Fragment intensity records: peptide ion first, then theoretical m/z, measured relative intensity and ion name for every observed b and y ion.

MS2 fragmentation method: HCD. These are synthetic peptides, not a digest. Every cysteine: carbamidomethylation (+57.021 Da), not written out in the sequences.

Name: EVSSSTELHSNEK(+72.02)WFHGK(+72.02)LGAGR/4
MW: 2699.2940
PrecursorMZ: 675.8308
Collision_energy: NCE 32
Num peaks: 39
175.119 40 y1
229.118 64 b2
232.140 9 y2
237.145 1 y5 2+
303.178 5 y3
316.150 5 b3
360.199 14 y4
434.243 22 y8 2+
473.283 30 y5
507.778 11 y9 2+
586.265 6 b11 2+
600.817 10 y10 2+
623.311 34 y15 3+
661.006 36 y16 3+
673.399 8 y6
676.641 10 b17 3+
700.875 26 y11 2+
704.020 6 y17 3+
730.421 82 y7
737.703 30 y18 3+
743.347 6 b18 3+
765.397 16 y12 2+
766.714 59 y19 3+
795.724 67 y20 3+
822.418 27 y13 2+
824.735 100 y21 3+
833.389 55 b8
857.758 2 y22 3+
865.934 55 y14 2+
867.480 50 y8
917.418 8 b15 2+
934.464 76 y15 2+
991.006 9 y16 2+
1014.458 1 b17 2+
1014.548 10 y9
1106.051 3 y18 2+
1193.083 5 y20 2+
1236.599 1 y21 2+
1400.743 1 y11

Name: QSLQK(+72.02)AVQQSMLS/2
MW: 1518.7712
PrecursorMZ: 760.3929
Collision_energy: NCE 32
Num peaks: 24
106.050 5 y1
216.098 36 b2
219.134 85 y2
329.182 44 b3
364.701 18 b6 2+
414.235 53 b7 2+
437.206 20 y4
457.241 38 b4
478.264 9 b8 2+
542.293 54 b9 2+
565.265 29 y5
585.809 41 b10 2+
657.357 30 b5
693.324 11 y6
696.364 26 y12 2+
707.872 7 b12 2+
728.394 75 b6
792.392 4 y7
827.462 100 b7
863.429 4 y8
955.521 34 b8
1063.545 1 y9
1170.611 19 b10
1301.652 3 b11

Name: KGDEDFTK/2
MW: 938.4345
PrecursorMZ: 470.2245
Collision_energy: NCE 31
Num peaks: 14
147.113 100 y1
186.124 14 b2
248.160 28 y2
273.114 1 b5 2+
301.151 7 b3
395.229 28 y3
397.172 3 b7 2+
430.193 12 b4
510.256 8 y4
545.220 30 b5
692.289 16 b6
754.325 20 y6
793.336 28 b7
811.347 91 y7

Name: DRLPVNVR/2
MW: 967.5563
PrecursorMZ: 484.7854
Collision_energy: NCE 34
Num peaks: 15
175.119 54 y1
241.640 3 b4 2+
272.135 16 b2
274.187 4 y2
292.679 12 y5 2+
348.195 2 b6 2+
385.219 8 b3
388.230 4 y3
427.272 100 y7 2+
487.299 3 y4
581.341 11 b5
584.352 63 y5
695.383 30 b6
697.436 37 y6
794.452 6 b7

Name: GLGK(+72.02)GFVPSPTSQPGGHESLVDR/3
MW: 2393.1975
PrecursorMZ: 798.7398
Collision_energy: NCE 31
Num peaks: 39
171.113 32 b2
175.119 34 y1
228.134 5 b3
290.146 7 y2
389.214 9 y3
428.250 24 b4
456.730 1 y8 2+
485.241 2 y9 2+
485.272 9 b5
502.298 2 y4
533.767 25 y10 2+
589.330 9 y5
600.817 4 b12 2+
632.340 13 b6
641.313 5 y12 2+
718.373 7 y6
731.409 14 b7
740.363 76 y14 2+
783.879 17 y15 2+
832.405 100 y16 2+
855.432 5 y7
881.940 18 y17 2+
912.453 10 y8
915.493 5 b9
946.961 1 b19 2+
969.475 8 y9
983.984 7 y19 2+
1003.503 1 b20 2+
1012.546 1 b10
1066.528 91 y10
1112.553 2 y21 2+
1194.586 7 y11
1200.626 2 b12
1281.618 7 y12
1382.666 4 y13
1479.719 10 y14
1566.751 2 y15
1663.803 6 y16
1762.872 1 y17

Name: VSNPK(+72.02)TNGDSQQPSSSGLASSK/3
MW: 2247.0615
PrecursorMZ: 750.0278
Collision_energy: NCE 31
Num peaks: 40
147.113 13 y1
161.092 8 y3 2+
187.108 2 b2
234.145 7 y2
253.153 1 y5 2+
301.151 15 b3
321.177 11 y3
392.214 14 y4
398.203 13 b4
407.209 7 b7 2+
412.211 6 y9 2+
435.719 1 b8 2+
460.738 36 y10 2+
493.233 2 b9 2+
505.298 4 y5
524.767 1 y11 2+
536.749 3 b10 2+
562.320 6 y6
598.320 16 b5
649.352 12 y7
664.807 1 b12 2+
699.367 10 b6
736.384 13 y8
775.358 1 y16 2+
813.410 3 b7
823.416 10 y9
825.882 1 y17 2+
870.432 3 b8
872.393 1 b17 2+
920.468 100 y10
974.466 1 y19 2+
985.458 8 b9
1007.969 1 b20 2+
1031.488 20 y20 2+
1048.527 5 y11
1072.491 3 b10
1200.549 3 b11
1328.608 3 b12
1435.666 1 y15
1549.709 1 y16

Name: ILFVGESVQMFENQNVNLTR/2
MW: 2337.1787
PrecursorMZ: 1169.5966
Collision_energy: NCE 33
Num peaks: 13
175.119 53 y1
227.175 100 b2
374.244 47 b3
503.294 45 y4
716.405 20 y6
958.506 32 y8
1087.549 68 y9
1234.617 89 y10
1365.658 77 y11
1493.717 67 y12
1494.730 28 b13
1679.817 43 y14
1865.881 40 y16

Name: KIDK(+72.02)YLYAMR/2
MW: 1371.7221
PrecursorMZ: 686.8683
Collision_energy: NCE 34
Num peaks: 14
175.119 36 y1
242.186 5 b2
306.159 5 y2
357.213 11 b3
377.197 5 y3
540.260 15 y4
622.821 5 y9 2+
653.344 19 y5
720.393 2 b5
816.407 34 y6
1016.523 40 y7
1131.550 100 y8
1198.618 19 b9
1244.634 49 y9

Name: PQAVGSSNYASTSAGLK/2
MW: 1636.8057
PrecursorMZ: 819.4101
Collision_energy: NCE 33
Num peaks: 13
147.113 73 y1
226.119 62 b2
297.156 61 b3
317.218 100 y3
388.255 4 y4
396.224 13 b4
475.287 8 y5
576.335 7 y6
663.367 9 y7
734.404 9 y8
1242.596 17 y13
1341.664 10 y14
1412.702 10 y15